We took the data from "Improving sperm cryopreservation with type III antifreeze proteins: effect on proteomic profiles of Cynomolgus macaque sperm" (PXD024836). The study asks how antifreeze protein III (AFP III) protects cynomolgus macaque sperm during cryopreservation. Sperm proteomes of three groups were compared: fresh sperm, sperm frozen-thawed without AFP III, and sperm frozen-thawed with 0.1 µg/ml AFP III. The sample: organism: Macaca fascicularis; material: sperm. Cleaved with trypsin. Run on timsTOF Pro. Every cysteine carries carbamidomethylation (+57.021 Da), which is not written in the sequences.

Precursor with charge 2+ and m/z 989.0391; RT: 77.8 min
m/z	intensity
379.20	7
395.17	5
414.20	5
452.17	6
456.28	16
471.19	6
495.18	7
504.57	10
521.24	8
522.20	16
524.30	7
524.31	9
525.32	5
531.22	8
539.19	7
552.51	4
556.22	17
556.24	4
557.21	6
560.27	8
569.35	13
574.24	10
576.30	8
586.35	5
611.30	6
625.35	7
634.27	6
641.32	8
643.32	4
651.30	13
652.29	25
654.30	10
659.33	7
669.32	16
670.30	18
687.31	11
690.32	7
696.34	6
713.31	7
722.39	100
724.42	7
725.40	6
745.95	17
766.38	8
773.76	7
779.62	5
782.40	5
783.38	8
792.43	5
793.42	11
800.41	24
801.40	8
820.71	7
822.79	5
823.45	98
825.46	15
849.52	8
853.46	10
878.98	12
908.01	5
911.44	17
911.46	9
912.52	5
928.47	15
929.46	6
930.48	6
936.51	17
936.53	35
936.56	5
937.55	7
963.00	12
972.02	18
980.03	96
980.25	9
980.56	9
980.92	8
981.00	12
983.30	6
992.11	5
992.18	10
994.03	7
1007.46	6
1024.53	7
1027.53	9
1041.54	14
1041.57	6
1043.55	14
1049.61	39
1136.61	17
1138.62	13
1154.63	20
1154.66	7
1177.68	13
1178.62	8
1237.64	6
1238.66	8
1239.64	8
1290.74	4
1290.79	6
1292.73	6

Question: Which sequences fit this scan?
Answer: QQTESLLQLLTPTYITK
Estimated confidence: high, 99%

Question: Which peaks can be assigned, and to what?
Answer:
- 456.28: int. QLLT
- 524.31: y4
- 525.32: y9 2+
- 556.24: b5-H2O
- 557.21: b5-NH3
- 574.24: b5
- 576.30: int. PTYIT
- 625.35: y5
- 669.32: b6-H2O
- 670.30: b6-NH3
- 687.31: b6
- 722.39: y6
- 745.95: y13 2+
- 782.40: b7-H2O
- 783.38: b7-NH3
- 800.41: b7
- 823.45: y7
- 911.44: b8-NH3
- 928.47: b8
- 936.53: y8
- 980.03: precursor-H2O 2+
- 1024.53: b9-NH3
- 1041.57: b9
- 1049.61: y9
- 1136.61: b10-H2O
- 1154.63: b10
- 1177.68: y10
- 1238.66: b11-NH3
- 1290.79: y11

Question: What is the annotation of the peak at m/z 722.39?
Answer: That's y6 at m/z 722.39, in other words the last 6 residues (PTYITK), charge 1+.

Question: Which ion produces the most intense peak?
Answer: Ion: y6. m/z: 722.39. Corresponds to the last 6 residues (PTYITK), charge 1+.

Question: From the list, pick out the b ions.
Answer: b5, b6, b7, b8, b9 and b10.